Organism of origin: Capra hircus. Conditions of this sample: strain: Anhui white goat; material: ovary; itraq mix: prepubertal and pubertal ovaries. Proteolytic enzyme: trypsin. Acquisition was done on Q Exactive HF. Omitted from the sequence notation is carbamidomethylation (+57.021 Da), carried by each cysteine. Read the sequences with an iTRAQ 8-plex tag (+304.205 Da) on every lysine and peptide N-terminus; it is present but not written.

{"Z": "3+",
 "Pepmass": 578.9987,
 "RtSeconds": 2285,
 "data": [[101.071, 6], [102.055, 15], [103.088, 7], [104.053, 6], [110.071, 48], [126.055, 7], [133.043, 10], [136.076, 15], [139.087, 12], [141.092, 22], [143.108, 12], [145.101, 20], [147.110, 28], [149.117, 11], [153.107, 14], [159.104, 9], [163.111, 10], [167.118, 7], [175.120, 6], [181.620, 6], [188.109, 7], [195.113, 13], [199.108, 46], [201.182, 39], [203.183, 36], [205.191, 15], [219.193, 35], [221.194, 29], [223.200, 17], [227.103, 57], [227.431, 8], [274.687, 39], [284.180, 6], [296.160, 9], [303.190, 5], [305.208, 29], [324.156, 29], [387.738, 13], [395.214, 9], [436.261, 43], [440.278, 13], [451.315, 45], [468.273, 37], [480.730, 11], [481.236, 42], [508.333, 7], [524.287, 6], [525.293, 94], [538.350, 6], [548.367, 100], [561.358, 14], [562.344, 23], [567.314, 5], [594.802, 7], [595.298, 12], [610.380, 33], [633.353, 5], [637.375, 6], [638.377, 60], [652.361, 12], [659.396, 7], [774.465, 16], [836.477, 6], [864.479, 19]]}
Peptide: YGIPEPPEPK
Confidence: 0.99
Not ruled out: none
Modifications: only the fixed ones; Elemental formula: C67[13C]14H127N17[15N]2O22; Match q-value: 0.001; Measured neutral mass: 1733.974 Da; Order not fixed by the main ion series: P4-E5, P7-E8
Fragment matches: 451.32 y1 | 548.37 y2 | 274.69 y2²⁺ | 774.47 y4 | 387.74 y4²⁺ | 436.26 y5²⁺ | 468.27 b1 | 525.29 b2 | 638.38 b3 | 864.48 b5 | 659.40 y3-H2O | 440.28 a1 | 610.38 a3 | 836.48 a5 | 324.16 int(PEP) | 102.06 immonium E | 136.08 immonium Y | 305.21 whole tag